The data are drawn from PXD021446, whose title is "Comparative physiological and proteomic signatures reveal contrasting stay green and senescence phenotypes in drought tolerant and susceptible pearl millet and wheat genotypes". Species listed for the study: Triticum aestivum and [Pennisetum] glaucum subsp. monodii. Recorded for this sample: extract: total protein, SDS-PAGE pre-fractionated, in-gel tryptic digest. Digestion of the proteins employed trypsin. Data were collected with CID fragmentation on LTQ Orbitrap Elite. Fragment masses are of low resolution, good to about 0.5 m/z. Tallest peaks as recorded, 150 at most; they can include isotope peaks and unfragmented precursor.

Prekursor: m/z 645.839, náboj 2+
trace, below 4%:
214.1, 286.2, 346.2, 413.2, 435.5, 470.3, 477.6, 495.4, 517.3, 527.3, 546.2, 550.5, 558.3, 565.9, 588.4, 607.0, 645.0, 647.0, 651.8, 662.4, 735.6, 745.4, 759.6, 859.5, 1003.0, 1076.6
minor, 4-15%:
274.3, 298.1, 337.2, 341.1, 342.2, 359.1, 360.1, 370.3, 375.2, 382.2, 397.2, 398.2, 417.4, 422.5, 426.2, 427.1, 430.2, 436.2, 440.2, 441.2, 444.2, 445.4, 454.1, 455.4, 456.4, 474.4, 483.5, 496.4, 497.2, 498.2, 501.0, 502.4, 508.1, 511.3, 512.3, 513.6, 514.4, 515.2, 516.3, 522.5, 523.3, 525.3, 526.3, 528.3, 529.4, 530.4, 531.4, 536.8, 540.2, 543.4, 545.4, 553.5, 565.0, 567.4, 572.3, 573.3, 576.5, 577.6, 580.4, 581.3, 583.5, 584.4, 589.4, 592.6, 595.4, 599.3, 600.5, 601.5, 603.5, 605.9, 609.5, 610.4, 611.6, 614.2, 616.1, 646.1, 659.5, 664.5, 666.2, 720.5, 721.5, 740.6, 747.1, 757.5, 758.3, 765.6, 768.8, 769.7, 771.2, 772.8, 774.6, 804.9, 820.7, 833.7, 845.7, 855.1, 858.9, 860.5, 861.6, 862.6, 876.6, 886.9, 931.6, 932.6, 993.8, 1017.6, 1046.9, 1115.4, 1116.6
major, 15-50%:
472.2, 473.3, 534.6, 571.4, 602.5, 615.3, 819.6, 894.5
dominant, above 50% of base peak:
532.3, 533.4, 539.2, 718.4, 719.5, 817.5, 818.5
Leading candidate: (+42.01)-AALVETSM(+15.99)GVVR (very likely, 90%)
Theoretical neutral mass: 1289.6649 Da
Matched intensity: 8%
Cleavages seen: 6 of 11
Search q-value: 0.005
Measured neutral mass: 1289.663 Da
Residues whose order the peaks leave open: A1-L3, T6-M8, G9-V10
Peak annotations:
430.2: y4
765.6: y7 +TSM(+15.99)
894.5: y8 +E
497.2: y9++ +V
298.1: b3 +(+42.01)-AAL
397.2: b4 +V
526.3: b5 +E
1017.6: b10
1116.6: b11 +V
609.5: b6-H2O
398.2: b4 M+1
527.3: b5 M+1